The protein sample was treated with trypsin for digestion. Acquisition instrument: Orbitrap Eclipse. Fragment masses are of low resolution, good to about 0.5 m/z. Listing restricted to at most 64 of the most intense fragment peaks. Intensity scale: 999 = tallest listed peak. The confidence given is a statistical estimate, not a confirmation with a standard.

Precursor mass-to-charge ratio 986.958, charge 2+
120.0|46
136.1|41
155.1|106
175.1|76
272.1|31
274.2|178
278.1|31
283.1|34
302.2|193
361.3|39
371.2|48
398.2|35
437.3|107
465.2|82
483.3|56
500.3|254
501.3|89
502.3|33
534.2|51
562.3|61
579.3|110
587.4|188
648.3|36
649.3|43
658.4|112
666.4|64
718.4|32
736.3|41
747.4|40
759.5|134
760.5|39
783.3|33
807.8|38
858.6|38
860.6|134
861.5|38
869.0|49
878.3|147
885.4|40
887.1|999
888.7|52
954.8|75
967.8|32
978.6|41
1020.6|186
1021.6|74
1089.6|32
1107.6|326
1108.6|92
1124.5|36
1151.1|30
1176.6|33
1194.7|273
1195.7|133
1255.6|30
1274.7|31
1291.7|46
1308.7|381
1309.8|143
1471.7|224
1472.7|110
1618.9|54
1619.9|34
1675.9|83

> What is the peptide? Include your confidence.
  LSPGFYNSSC[Carbamidomethyl]TTASPEVR (confidence 0.99)

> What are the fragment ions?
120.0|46 [immonium F]
136.1|41 [immonium Y]
155.1|106 [unknown]
175.1|76 [y(1)]
272.1|31 [unknown]
274.2|178 [y(2)]
278.1|31 [unknown]
283.1|34 [unknown]
302.2|193 [unknown]
361.3|39 [unknown]
371.2|48 [unknown]
398.2|35 [unknown]
437.3|107 [unknown]
465.2|82 [unknown]
483.3|56 [y(4)-NH3]
500.3|254 [y(4)]
501.3|89 [y(4) M+1]
502.3|33 [unknown]
534.2|51 [unknown]
562.3|61 [unknown]
579.3|110 [unknown]
587.4|188 [y(5)]
648.3|36 [unknown]
649.3|43 [unknown]
658.4|112 [y(6)]
666.4|64 [unknown]
718.4|32 [unknown]
736.3|41 [y(13)++]
747.4|40 [unknown]
759.5|134 [y(7)]
760.5|39 [y(7) M+1]
783.3|33 [unknown]
807.8|38 [unknown]
858.6|38 [unknown]
860.6|134 [y(8)]
861.5|38 [y(8) M+1]
869.0|49 [unknown]
878.3|147 [unknown]
885.4|40 [unknown]
887.1|999 [y(16)++]
888.7|52 [unknown]
954.8|75 [unknown]
967.8|32 [unknown]
978.6|41 [unknown]
1020.6|186 [y(9)]
1021.6|74 [y(9) M+1]
1089.6|32 [y(10)-H2O]
1107.6|326 [y(10)]
1108.6|92 [y(10) M+1]
1124.5|36 [unknown]
1151.1|30 [unknown]
1176.6|33 [y(11)-H2O]
1194.7|273 [y(11)]
1195.7|133 [y(11) M+1]
1255.6|30 [unknown]
1274.7|31 [unknown]
1291.7|46 [y(12)-NH3]
1308.7|381 [y(12)]
1309.8|143 [y(12) M+1]
1471.7|224 [y(13)]
1472.7|110 [y(13) M+1]
1618.9|54 [y(14)]
1619.9|34 [y(14) M+1]
1675.9|83 [y(15)]

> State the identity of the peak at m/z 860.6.
The peak at m/z 860.6 comes from y(8), that is, the last 8 residues (TTASPEVR), charge 1+.

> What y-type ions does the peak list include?
y1, y2, y4, y5, y6, y7, y8, y9, y10, y11, y12, y13, y14, y15 and y16.

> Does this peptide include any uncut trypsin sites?
Zero missed sites.